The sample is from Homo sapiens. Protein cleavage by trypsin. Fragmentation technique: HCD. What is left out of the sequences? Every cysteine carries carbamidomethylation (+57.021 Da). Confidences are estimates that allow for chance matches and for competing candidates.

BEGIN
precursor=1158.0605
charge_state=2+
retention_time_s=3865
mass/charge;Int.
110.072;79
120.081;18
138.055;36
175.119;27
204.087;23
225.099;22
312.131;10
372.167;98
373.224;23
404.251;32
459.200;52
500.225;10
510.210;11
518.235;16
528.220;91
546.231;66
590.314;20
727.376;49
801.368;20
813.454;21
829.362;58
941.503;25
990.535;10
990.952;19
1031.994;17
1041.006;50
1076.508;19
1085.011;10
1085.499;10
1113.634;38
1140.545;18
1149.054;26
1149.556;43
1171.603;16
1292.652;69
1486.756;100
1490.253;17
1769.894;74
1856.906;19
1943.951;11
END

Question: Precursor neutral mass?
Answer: 2314.106 Da, i.e. (m/z − 1.00728) × 2.

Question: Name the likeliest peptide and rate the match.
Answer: YAHSSPWPAFTETIHADSVAK 0.99

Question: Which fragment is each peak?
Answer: [(404.251, "y4"), (590.314, "y6"), (727.376, "y7"), (941.503, "y9"), (1171.603, "y11"), (1486.756, "y14"), (1769.894, "y16"), (1856.906, "y17"), (1943.951, "y18"), (1041.006, "y19²⁺"), (372.167, "b3"), (459.200, "b4"), (546.231, "b5"), (829.362, "b7"), (1085.011, "b20²⁺"), (1031.994, "y19-H2O²⁺"), (528.220, "b5-H2O"), (990.952, "b18-H2O²⁺"), (518.235, "a5"), (801.368, "a7"), (1149.054, "p-H2O²⁺"), (1149.556, "p-NH3²⁺"), (225.099, "int. HS"), (312.131, "int. HSS"), (110.072, "imm. H"), (120.081, "imm. F")]

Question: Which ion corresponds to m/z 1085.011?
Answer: m/z 1085.011: b20²⁺, the first 20 residues (YAHSSPWPAFTETIHADSVA), charge 2+.

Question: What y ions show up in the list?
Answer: y4, y6, y7, y9, y11, y14, y16, y17, y18 and y19.